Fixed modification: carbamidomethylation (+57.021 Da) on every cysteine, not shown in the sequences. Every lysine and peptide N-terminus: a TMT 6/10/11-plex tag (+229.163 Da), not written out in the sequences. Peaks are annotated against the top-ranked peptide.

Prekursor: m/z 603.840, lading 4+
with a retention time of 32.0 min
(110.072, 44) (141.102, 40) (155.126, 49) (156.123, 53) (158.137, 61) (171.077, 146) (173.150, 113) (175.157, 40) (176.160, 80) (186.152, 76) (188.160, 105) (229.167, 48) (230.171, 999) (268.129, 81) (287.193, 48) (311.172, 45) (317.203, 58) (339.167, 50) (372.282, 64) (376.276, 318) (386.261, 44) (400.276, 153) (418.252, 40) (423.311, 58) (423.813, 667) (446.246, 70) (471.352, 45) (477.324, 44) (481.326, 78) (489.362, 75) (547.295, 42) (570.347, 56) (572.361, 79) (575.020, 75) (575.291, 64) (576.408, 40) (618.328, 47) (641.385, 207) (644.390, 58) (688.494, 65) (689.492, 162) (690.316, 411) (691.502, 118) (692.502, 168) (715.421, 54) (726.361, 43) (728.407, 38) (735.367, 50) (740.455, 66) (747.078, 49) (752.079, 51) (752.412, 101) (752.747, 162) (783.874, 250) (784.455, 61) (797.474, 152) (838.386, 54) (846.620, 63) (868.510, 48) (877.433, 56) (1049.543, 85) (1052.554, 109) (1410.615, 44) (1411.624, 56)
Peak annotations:
376.276	y1
846.620	y3
423.813	y3^2+
481.326	y4^2+
575.020	y9^3+
317.203	b1
446.246	b2
575.291	b3
690.316	b4
618.328	b7^2+
726.361	b9^2+
783.874	b10^2+
418.252	a2
547.295	a3
715.421	int(EDLK)
230.171	whole tag
Leading candidate: SEEDMKGSEDLKK [very likely]
Modified residues: only the fixed ones
Elemental formula: C92[13C]16H182N20[15N]4O34S
Explained intensity: 47%
Bonds covered: 8 of 12
Source protein: Myoglobin (Mb, P04247)
Measured neutral mass: 2411.331 Da
Residues the ladder does not order: M5-G7, S8-E9, L11-K12

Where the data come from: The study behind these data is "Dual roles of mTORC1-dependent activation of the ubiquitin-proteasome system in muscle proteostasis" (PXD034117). Sample from Mus musculus. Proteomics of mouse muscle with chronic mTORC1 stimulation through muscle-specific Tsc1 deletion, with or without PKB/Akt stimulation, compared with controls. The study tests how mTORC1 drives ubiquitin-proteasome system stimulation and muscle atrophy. The proteins had been digested by trypsin. Mass spectrometer used: Q Exactive HF.